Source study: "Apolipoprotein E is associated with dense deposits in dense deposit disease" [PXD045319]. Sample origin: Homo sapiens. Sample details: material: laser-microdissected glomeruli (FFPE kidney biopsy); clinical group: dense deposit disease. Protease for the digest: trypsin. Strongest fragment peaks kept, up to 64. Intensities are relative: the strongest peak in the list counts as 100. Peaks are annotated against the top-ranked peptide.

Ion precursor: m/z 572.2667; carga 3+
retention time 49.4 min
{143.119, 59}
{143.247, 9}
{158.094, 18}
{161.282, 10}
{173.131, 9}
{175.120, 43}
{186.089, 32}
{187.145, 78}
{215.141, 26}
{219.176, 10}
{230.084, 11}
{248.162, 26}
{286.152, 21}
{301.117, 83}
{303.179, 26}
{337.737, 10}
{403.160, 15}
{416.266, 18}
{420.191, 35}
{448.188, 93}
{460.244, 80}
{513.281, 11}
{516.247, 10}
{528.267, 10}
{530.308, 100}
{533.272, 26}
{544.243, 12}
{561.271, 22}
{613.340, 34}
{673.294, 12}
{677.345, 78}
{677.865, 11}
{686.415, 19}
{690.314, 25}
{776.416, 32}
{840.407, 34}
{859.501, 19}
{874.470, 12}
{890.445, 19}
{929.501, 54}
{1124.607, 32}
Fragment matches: 175.120 is y(1) +R | 303.179 is y(2) +Q | 416.266 is y(3) +L | 530.308 is y(4) +N | 677.345 is y(5) +M(ox) | 840.407 is y(6) +Y | 186.089 is b(2) +(cam)-AG | 301.117 is b(3) +D | 448.188 is b(4) +F | 561.271 is b(5) +L | 690.314 is b(6) +E | 286.152 is y(2)-NH3 | 513.281 is y(4)-NH3 | 776.416 is y(6)-CH4SO | 158.094 is a(2) | 420.191 is a(4) | 533.272 is a(5)
Peptide call: (cam)-AGDFLEANYM(ox)NLQR (75%)